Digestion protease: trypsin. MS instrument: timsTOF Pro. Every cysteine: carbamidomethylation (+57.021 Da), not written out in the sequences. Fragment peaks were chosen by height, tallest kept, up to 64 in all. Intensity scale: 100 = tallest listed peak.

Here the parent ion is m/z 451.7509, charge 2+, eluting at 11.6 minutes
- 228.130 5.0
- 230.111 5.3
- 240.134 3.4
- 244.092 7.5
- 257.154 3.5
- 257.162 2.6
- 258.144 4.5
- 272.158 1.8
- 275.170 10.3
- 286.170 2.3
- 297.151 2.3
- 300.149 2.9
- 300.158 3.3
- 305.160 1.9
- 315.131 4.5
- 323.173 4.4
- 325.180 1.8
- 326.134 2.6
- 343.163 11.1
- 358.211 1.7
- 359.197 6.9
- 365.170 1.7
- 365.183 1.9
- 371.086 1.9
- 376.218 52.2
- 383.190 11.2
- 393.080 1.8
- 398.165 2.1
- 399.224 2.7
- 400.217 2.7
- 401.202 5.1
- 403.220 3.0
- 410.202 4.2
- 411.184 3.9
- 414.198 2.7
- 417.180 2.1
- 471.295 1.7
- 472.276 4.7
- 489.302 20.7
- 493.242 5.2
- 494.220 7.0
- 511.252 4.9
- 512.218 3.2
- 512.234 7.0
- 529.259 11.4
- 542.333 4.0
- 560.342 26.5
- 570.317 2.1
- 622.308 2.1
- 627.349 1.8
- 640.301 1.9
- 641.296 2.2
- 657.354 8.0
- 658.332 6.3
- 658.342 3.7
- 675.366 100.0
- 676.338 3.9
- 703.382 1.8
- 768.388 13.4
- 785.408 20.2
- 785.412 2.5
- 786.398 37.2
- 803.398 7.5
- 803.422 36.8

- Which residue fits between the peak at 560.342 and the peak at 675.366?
  Spacing 115.024 -> aspartate (D), residue mass 115.027.

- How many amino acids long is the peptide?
  Its length is 8 residues.

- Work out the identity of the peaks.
  275.170,y2 +QK
376.218,y3 +T
489.302,y4 +I
560.342,y5 +A
675.366,y6 +D
803.422,y7 +Q
343.163,b3 +VQD
414.198,b4 +A
257.162,y2-18
258.144,y2-17
358.211,y3-18
359.197,y3-17
471.295,y4-18
472.276,y4-17
542.333,y5-18
272.158,y5-17^2
657.354,y6-18
658.342,y6-17
785.412,y7-18
786.398,y7-17
326.134,b3-17
230.111,internal TQ
244.092,internal QD
315.131,internal QDA
401.202,internal DAIT

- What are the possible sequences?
  - VQDAITQK, probability 99%